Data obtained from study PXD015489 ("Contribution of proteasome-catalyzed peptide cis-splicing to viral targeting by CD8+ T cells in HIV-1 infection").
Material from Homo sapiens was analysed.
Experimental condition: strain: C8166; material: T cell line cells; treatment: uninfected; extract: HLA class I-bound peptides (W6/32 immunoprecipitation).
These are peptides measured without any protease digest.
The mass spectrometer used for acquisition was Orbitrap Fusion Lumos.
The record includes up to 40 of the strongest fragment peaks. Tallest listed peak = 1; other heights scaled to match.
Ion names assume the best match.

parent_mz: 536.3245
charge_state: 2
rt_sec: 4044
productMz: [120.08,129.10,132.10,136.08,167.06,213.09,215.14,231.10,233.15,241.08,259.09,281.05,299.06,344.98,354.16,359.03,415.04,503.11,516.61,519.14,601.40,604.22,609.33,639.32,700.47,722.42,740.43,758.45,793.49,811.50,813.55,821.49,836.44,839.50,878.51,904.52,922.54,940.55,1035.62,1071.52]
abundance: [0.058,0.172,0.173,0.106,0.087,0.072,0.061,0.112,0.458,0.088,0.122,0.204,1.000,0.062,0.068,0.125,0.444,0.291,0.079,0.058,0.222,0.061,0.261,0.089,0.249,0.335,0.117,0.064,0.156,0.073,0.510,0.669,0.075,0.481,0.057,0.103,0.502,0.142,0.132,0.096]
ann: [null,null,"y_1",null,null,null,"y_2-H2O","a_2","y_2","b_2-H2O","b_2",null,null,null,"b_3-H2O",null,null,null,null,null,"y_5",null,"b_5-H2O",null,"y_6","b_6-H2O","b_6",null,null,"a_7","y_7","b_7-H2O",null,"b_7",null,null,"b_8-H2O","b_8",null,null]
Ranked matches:
  EELVRLVTL [99%]
Formula: C48H86N12O15
Intensity explained: 56%
Bond coverage: 6 of 8
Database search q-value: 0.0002
Source protein: Protein ECT2 (ECT2, Q9H8V3)
Protein positions: 190-198
Species: Homo sapiens
Residues the ladder does not order: R5-L6